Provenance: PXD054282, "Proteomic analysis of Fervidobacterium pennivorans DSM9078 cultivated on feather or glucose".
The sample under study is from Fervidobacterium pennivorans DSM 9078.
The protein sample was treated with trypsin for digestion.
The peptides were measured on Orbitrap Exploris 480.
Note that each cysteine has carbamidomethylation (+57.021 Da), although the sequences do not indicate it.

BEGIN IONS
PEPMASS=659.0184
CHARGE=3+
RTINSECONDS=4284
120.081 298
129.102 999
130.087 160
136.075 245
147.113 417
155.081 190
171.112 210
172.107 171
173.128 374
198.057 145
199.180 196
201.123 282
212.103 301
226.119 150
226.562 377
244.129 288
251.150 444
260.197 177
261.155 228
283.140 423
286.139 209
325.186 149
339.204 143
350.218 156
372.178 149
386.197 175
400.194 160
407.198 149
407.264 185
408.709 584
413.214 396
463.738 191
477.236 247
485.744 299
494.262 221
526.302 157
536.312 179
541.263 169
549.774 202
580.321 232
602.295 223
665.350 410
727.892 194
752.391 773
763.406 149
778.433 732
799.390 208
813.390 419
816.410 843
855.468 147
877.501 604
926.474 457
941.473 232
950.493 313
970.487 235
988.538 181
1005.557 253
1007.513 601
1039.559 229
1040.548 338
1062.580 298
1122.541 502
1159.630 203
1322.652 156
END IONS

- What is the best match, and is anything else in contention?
  1) LHVHTNNPGQVIEEFLK | high, 99%

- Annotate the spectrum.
    147.113 y1 +K
  260.197 y2 +L
  407.264 y3 +F
  536.312 y4 +E
  665.350 y5 +E
  778.433 y6 +I
  877.501 y7 +V
  1005.557 y8 +Q
  1062.580 y9 +G
  1159.630 y10 +P
  580.321 y10^2
  251.150 b2 +LH
  350.218 b3 +V
  816.410 b7
  408.709 b7^2
  970.487 b9 +PG
  485.744 b9^2
  549.774 b10^2 +Q
  129.102 y1-H2O
  130.087 y1-NH3
  988.538 y8-NH3
  799.390 b7-NH3
  400.194 b7-NH3^2
  477.236 b9-NH3^2
  541.263 b10-NH3^2
  155.081 int. PG
  212.103 int. NP
  283.140 int. PGQ
  372.178 int. IEE
  120.081 immonium F

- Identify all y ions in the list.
  y1, y2, y3, y4, y5, y6, y7, y8, y9 and y10.

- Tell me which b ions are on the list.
  b2, b3, b7, b9 and b10.

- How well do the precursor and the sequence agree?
  The expected m/z is 659.0180, making the error +0.5 ppm.

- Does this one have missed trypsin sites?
  No missed cleavages.